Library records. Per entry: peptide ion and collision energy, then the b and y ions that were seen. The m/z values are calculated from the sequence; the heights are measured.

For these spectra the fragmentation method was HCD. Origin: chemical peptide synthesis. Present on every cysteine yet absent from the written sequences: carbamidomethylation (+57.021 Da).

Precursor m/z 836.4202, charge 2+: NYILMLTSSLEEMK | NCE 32
- 147.113  8 <y1>
- 278.114  75 <b2>
- 278.153  13 <y2>
- 391.198  100 <b3>
- 407.196  10 <y3>
- 504.282  18 <b4>
- 536.238  17 <y4>
- 635.322  7 <b5>
- 649.323  11 <y5>
- 736.355  18 <y6>
- 748.406  2 <b6>
- 823.387  28 <y7>
- 924.434  43 <y8>
- 1037.518  36 <y9>
- 1168.559  40 <y10>
- 1281.643  46 <y11>
- 1394.727  12 <y12>

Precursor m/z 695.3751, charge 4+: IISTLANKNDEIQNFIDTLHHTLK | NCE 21
- 227.175  21 <b2>
- 314.207  3 <b3>
- 600.317  3 <b11++>
- 669.862  3 <y11++>
- 689.360  4 <y17+++>
- 727.375  3 <y18+++>
- 733.891  5 <y12++>
- 751.054  10 <y19+++>
- 788.748  4 <y20+++>
- 790.433  4 <y13++>
- 822.431  8 <y21+++>
- 840.434  1 <b22+++>
- 851.444  100 <b15++>
- 854.954  1 <y14++>
- 889.136  6 <y23+++>
- 969.489  1 <y16++>

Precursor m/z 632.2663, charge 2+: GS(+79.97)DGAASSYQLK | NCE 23
- 147.113  17 <y1>
- 260.197  14 <y2>
- 388.255  9 <y3>
- 551.319  10 <y4>
- 638.351  34 <y5>
- 725.383  87 <y6>
- 796.420  100 <y7>
- 867.457  12 <y8>
- 924.479  22 <y9>
- 1039.505  5 <y10>

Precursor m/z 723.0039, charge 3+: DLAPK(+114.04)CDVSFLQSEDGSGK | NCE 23
- 147.113  2 <y1>
- 204.134  1 <y2>
- 229.118  40 <b2>
- 300.155  24 <b3>
- 348.188  3 <y4>
- 404.178  4 <y8++>
- 460.720  7 <y9++>
- 463.215  2 <y5>
- 534.254  4 <y10++>
- 577.770  2 <y11++>
- 592.257  5 <y6>
- 624.290  2 <b10++>
- 679.289  23 <y7>
- 680.832  2 <b11++>
- 744.861  2 <b12++>
- 807.348  22 <y8>
- 885.902  6 <y15++>
- 920.432  12 <y9>
- 934.428  100 <y16++>
- 969.947  29 <y17++>
- 1013.472  3 <b8>
- 1067.500  4 <y10>
- 1100.504  2 <b9>
- 1154.532  6 <y11>
- 1247.573  3 <b10>

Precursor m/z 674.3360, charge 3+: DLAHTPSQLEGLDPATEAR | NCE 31
- 175.119  21 <y1>
- 229.118  9 <b2>
- 246.156  4 <y2>
- 300.155  4 <b3>
- 322.672  20 <y6++>
- 380.185  4 <y7++>
- 425.706  5 <b8++>
- 437.214  4 <b4>
- 476.246  10 <y4>
- 482.248  4 <b9++>
- 538.262  19 <b5>
- 547.283  11 <y5>
- 575.280  4 <b11++>
- 644.336  100 <y6>
- 759.363  26 <y7>
- 850.405  27 <b8>
- 872.447  6 <y8>
- 929.469  24 <y9>
- 963.489  8 <b9>
- 1058.511  8 <y10>
- 1149.553  10 <b11>
- 1377.664  5 <b13>

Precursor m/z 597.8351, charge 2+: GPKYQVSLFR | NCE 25
- 155.081  29 <b2>
- 175.119  12 <y1>
- 283.176  44 <b3>
- 322.187  6 <y2>
- 435.271  5 <y3>
- 446.240  39 <b4>
- 520.798  62 <y8++>
- 522.303  31 <y4>
- 569.324  24 <y9++>
- 574.298  13 <b5>
- 621.372  36 <y5>
- 673.367  16 <b6>
- 749.430  70 <y6>
- 760.399  3 <b7>
- 873.483  5 <b8>
- 912.494  100 <y7>
- 1020.551  6 <b9>
- 1040.589  20 <y8>